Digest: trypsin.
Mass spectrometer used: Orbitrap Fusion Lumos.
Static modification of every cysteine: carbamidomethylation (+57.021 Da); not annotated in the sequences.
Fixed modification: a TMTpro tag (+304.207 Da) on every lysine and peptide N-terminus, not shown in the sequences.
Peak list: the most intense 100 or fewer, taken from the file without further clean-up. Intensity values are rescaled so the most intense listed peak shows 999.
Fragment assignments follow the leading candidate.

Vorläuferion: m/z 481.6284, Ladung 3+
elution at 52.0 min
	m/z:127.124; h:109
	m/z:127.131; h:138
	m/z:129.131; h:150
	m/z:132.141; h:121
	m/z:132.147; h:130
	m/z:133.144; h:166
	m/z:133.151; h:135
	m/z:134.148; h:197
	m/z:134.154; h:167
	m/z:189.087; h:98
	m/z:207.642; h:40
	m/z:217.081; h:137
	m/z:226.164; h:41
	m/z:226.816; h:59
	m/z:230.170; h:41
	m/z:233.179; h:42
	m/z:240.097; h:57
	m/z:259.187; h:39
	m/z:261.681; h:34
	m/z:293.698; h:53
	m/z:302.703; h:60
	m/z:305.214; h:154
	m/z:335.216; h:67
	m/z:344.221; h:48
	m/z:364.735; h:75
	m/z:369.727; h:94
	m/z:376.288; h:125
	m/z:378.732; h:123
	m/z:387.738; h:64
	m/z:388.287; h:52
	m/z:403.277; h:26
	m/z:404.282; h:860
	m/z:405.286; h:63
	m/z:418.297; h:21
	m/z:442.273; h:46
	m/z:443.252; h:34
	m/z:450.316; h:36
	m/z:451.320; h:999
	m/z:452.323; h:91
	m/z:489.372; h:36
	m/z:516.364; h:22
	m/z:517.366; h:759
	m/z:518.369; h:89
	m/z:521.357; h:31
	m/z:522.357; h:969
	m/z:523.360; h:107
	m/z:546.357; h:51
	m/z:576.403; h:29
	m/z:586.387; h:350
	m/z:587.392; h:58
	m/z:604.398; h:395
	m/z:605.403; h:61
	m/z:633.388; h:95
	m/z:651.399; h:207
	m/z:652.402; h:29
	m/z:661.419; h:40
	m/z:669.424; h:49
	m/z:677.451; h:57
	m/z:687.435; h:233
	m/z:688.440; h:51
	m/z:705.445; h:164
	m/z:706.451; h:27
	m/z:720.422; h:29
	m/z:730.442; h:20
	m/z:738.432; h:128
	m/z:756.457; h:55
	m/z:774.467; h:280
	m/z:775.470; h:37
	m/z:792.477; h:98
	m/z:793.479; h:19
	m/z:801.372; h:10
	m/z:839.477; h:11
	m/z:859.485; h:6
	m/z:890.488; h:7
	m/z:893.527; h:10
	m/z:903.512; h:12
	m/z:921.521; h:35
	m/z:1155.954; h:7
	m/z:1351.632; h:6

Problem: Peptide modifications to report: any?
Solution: No, none to report.

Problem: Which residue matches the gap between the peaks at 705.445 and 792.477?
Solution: Between the peaks lies a gap of 87.032, matching serine (S), for which the residue mass is 87.032.

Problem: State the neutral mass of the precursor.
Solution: Result 1441.863 Da; calc: (m/z − 1.00728) × 3.

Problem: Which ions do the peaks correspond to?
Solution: 451.320 = y1 +K; 226.164 = y1²⁺; 522.357 = y2 +A; 261.681 = y2²⁺; 651.399 = y3 +E; 738.432 = y4 +S; 839.477 = y5 +T; 404.282 = b1 +V; 517.366 = b2 +L; 604.398 = b3 +S; 705.445 = b4 +T; 792.477 = b5 +S; 921.521 = b6 +E; 633.388 = y3-H2O; 720.422 = y4-H2O; 586.387 = b3-H2O; 687.435 = b4-H2O; 774.467 = b5-H2O; 903.512 = b6-H2O; 376.288 = a1; 489.372 = a2; 576.403 = a3; 677.451 = a4; 893.527 = a6; 189.087 = int. ST; 217.081 = int. SE; 305.214 = tag ion; 127.124 = reporter; 127.131 = reporter; 129.131 = reporter; 132.141 = reporter; 132.147 = reporter; 133.144 = reporter; 133.151 = reporter; 134.148 = reporter; 134.154 = reporter; 405.286 = b1+i; 452.323 = y1+i; 518.369 = b2+i; 523.360 = y2+i; 587.392 = b3-H2O+i; 605.403 = b3+i; 652.402 = y3+i; 688.440 = b4-H2O+i; 706.451 = b4+i; 775.470 = b5-H2O+i; 793.479 = b5+i

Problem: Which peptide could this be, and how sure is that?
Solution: {"VLSTSEAK": 0.99}

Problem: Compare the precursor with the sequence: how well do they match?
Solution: Calculated m/z: 481.6285; error: -0.3 ppm.

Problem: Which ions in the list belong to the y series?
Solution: y1, y2, y3, y4 and y5.